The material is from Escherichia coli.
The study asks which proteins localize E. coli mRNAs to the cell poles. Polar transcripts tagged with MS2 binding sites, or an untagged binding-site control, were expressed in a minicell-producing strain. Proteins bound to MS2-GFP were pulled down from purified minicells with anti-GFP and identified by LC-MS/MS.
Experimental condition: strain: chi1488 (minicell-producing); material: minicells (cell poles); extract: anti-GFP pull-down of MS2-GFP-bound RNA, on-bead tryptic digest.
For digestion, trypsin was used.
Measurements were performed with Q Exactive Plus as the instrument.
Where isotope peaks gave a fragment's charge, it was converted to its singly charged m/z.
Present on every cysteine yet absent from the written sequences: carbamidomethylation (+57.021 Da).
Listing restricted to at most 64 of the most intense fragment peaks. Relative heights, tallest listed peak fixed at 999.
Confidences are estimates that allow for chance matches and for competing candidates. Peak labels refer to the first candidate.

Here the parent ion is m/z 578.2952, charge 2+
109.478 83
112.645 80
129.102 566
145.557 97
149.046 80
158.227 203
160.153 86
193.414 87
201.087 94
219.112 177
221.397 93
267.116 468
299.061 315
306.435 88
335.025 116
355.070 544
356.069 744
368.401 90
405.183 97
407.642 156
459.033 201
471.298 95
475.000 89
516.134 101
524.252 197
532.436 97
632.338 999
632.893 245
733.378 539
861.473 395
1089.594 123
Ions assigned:
632.338,y6
733.378,y7
861.473,y8
524.252,b4
267.116,a2
Best hit: YMKTPTSATR
Certainty: fairly high
Lower-ranked matches: none
PTMs: none
Elemental formula: C49H82N14O16S
Theoretical neutral mass: 1154.5754 Da
Precursor error: +0.4 ppm
From protein: Modulator of FtsH protease HflC (hflC, P0ABC5)
Protein positions: 325-334
Residues the ladder does not order: Y1-M2, P5-R10